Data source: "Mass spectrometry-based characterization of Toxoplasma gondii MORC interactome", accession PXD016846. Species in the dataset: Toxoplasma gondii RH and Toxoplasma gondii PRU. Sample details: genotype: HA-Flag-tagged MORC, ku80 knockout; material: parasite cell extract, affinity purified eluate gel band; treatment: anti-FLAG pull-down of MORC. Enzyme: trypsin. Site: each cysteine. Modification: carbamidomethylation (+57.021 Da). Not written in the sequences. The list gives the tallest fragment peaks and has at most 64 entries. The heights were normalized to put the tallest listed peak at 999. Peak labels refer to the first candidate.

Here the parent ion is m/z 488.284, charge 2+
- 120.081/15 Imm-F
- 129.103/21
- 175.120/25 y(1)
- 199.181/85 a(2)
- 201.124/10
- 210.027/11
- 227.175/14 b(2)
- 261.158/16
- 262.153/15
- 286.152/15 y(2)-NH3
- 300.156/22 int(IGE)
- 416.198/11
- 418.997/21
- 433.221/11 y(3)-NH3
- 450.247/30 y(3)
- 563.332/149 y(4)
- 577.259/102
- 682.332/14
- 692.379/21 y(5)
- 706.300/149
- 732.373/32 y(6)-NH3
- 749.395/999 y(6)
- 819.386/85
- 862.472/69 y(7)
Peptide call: LIGELFQR (very high, 99%)
Matched intensity: 77% | Protein's organism: Toxoplasma gondii | Precursor neutral mass: 974.553 Da